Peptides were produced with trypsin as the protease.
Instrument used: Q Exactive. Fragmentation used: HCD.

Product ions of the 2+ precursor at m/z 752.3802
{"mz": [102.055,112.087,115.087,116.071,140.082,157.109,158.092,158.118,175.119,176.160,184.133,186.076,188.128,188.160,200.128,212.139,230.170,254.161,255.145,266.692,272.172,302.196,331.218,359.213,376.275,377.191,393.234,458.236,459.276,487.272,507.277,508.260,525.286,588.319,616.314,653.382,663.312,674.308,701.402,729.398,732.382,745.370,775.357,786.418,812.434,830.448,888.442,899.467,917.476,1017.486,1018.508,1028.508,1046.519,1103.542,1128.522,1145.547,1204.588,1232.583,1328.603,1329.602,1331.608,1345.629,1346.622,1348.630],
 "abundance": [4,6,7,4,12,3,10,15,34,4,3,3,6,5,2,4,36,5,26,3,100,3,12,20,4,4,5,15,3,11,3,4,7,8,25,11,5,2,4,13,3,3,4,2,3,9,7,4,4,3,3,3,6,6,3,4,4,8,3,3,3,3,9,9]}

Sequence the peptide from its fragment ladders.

Converting the precursor at m/z 752.3802 (2+) to neutral mass gives 1502.746 Da.

y series, read from the C-terminus, starting from water plus a proton (19.018):
y1 175.119: +156.101 = R
y2 272.172: +97.053 = P
y? 458.236: +186.064 = tentatively W, or A + D, or E + G, order unknown
y? 674.308: +216.072 = tentatively D + T, or E + S, order unknown
y? 775.357: +101.049 = T
y? 888.442: +113.085 = L/I
y? 1017.486: +129.044 = E
y? 1145.547: +128.061 = Q
MH+ - last y ion: 358.21 = E with the terminal +229.16

b ladder from the N-terminus, baseline proton = 1.007:
b1 359.213: +358.206 = E with the terminal +229.16
b2 487.272: +128.059 = Q
b3 616.314: +129.042 = E
b4 729.398: +113.084 = L/I
b5 830.448: +101.050 = T
b6 917.476: +87.028 = S
b7 1046.519: +129.043 = E
b8 1103.542: +57.023 = G
b9 1232.583: +129.041 = E
Remainder from the last b ion to MH+ minus water: 253.16 = tentatively P + R, order unknown

Assigned peptide [TMT6plex]-EQELTSEGEPR, theoretical mass 1502.742 Da. The masses do not tell L from I, so that choice is not read from the ladders.

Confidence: almost certain, 99%
Explained peaks: 102.06 Imm-E, 112.09 Imm-R-NH3, 157.11 y1-H2O, 158.09 y1-NH3, 175.12 y1, 230.17 tag ion, 254.16 y2-H2O, 255.15 y2-NH3, 272.17 y2, 331.22 a1, 359.21 b1, 458.24 y4, 459.28 a2, 487.27 b2, 588.32 a3, 616.31 b3, 674.31 y6, 701.40 a4, 729.40 b4, 775.36 y7, 812.43 b5-H2O, 830.45 b5, 888.44 y8, 899.47 b6-H2O, 917.48 b6, 1017.49 y9, 1028.51 b7-H2O, 1046.52 b7, 1103.54 b8, 1128.52 y10-NH3, 1145.55 y10, 1204.59 a9, 1232.58 b9